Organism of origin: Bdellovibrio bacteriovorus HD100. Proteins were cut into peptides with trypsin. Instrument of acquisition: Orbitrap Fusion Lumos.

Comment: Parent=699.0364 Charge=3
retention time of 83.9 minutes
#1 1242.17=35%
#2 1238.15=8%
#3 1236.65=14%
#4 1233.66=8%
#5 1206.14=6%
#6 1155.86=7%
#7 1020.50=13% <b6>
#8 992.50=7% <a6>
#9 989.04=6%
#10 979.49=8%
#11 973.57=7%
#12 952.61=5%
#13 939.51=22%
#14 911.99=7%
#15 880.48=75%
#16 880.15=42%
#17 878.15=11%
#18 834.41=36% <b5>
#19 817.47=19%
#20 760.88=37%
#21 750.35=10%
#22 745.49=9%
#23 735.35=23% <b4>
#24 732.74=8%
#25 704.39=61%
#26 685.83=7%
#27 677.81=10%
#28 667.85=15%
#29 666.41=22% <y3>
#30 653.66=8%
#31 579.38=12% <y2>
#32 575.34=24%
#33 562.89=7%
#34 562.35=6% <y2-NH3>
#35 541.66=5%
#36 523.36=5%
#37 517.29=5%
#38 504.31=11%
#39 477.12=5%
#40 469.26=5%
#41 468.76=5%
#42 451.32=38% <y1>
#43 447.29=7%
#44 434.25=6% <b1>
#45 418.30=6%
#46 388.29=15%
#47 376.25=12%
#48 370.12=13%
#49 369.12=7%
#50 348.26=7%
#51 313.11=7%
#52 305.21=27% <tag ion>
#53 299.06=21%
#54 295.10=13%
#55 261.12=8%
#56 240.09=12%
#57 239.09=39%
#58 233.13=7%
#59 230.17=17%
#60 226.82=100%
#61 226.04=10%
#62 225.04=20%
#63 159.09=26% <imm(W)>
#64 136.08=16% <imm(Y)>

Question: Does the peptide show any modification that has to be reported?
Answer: Yes. Modification list: a TMTpro tag on the N-terminus and a TMTpro tag on K12.

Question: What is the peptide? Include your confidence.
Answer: [TMTpro]-EGDEVWVYFSQK[TMTpro]
Reliability: 99%
Runners-up: none

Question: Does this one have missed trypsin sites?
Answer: No site was missed.

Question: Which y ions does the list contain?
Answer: y1, y2 and y3.

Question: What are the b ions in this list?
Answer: b1, b4, b5 and b6.